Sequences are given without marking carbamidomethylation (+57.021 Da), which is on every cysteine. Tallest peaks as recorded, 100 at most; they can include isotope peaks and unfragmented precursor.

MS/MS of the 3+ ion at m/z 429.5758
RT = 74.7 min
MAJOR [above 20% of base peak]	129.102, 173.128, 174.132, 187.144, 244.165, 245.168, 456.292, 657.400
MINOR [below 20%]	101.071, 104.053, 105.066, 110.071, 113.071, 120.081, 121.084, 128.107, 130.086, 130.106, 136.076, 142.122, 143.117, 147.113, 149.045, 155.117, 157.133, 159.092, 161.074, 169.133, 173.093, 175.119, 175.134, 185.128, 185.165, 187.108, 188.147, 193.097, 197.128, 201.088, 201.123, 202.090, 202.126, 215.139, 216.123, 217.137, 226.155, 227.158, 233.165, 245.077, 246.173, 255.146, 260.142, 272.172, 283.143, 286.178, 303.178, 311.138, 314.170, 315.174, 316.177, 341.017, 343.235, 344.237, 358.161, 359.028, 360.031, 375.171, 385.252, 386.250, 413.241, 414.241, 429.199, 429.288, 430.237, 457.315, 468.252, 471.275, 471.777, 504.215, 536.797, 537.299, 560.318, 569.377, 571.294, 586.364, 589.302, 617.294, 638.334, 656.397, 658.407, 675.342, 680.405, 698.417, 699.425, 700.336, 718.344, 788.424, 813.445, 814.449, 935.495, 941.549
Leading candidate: TIMKDEIAIPR - confident
Chemical formula: C56H99N15O17S
Monoisotopic mass: 1285.7064 Da
Bond coverage: 9 of 10
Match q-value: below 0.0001
Species: Mus musculus
Neutral mass: 1285.706 Da
Ion assignments:
* 104.05 = immonium M
* 175.12 = y1
* 187.14 = a2
* 188.15 = a2 isotope
* 197.13 = b2-H2O
* 215.14 = b2
* 255.15 = y2-NH3
* 272.17 = y2
* 314.17 = internal EIA
* 358.16 = internal DEI
* 375.17 = internal MKD
* 385.25 = y3
* 429.20 = internal DEIA
* 456.29 = y4
* 471.28 = y8(2+)
* 471.78 = y8(2+) isotope
* 504.22 = internal MKDE
* 536.80 = y9(2+)
* 537.30 = y9(2+) isotope
* 569.38 = y5
* 571.29 = b5-H2O
* 589.30 = b5
* 680.41 = y6-H2O
* 698.42 = y6
* 699.43 = y6 isotope
* 700.34 = b6-H2O
* 718.34 = b6
* 813.45 = y7
* 814.45 = y7 isotope
* 941.55 = y8
Another precursor seems to contribute: GMYFLDQKER, charge 3, m/z 429.54; its peaks: y4 560.32, y5 675.34, y6 788.42, y7 935.50

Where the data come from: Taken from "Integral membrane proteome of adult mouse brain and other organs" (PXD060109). The material is from Mus musculus. Experimental condition: genotype: wild type; material: kidney; extract: integral membrane fraction (carbonate-extracted); time: adult. Proteins were proteolysed with trypsin.